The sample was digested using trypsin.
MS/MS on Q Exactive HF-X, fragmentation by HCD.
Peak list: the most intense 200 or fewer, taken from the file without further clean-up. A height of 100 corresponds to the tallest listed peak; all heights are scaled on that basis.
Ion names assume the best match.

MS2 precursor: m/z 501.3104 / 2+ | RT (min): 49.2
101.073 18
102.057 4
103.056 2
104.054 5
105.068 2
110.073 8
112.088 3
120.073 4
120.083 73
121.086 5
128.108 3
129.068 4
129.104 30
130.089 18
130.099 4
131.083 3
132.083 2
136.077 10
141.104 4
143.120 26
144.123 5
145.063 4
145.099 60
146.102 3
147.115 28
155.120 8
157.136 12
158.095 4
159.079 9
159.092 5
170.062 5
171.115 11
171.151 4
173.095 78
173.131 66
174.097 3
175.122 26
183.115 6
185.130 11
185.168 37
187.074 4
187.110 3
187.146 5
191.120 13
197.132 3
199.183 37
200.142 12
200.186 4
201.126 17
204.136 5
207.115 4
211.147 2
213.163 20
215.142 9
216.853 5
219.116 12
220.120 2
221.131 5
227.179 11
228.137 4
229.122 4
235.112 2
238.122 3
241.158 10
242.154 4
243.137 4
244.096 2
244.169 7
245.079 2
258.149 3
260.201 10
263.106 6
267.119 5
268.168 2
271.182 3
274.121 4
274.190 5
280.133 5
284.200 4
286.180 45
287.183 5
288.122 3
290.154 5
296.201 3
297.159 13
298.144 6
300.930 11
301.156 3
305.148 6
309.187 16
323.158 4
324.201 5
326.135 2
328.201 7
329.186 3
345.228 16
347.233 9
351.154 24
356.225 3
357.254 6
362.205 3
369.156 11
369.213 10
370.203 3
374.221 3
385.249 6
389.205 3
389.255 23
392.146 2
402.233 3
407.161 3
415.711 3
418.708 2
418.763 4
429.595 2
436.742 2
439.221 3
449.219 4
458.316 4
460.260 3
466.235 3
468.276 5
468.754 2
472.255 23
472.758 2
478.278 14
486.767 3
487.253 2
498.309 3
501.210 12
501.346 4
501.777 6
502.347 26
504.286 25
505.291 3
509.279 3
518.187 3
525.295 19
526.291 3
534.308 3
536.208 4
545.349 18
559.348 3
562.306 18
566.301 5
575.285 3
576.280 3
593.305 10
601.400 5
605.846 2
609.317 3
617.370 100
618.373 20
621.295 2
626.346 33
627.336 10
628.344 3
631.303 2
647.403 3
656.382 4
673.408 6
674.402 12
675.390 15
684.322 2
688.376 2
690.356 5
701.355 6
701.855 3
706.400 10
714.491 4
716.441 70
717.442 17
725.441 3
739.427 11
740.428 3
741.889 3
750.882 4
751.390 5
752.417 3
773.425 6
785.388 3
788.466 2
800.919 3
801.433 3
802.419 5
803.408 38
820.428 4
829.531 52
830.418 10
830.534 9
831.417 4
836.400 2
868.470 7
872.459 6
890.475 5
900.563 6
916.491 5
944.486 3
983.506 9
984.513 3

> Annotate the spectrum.
m/z 175.122: y1 +R
m/z 389.255: y3 +TL
m/z 504.286: y4 +D
m/z 617.370: y5 +I
m/z 309.187: y5^2
m/z 716.441: y6 +V
m/z 829.531: y7 +L
m/z 900.563: y8 +A
m/z 173.095: b2 +TA
m/z 286.180: b3 +L
m/z 385.249: b4 +V
m/z 158.095: y1-NH3
m/z 271.182: y2-NH3
m/z 487.253: y4-NH3
m/z 268.168: b3-H2O
m/z 145.099: a2
m/z 357.254: a4
m/z 284.200: int(ALV)
m/z 112.088: immonium R-NH3
m/z 146.102: a2 iso1
m/z 174.097: b2 iso1
m/z 287.183: b3 iso1
m/z 505.291: y4 iso1
m/z 618.373: y5 iso1
m/z 717.442: y6 iso1
m/z 830.534: y7 iso1

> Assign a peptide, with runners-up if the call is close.
  TALVIDTLR: 99%

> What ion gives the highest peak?
The peak at m/z 617.370 belongs to y5, i.e. the last 5 residues (IDTLR), charge 1+.

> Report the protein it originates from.
GntR family transcriptional regulator (RAK27_08400, A0AAW9K1E1, Carnobacterium maltaromaticum), residues 149 to 157.

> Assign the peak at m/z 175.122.
m/z 175.122 corresponds to y1, i.e. the last residue (R), charge 1+.

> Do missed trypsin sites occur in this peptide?
No site was missed.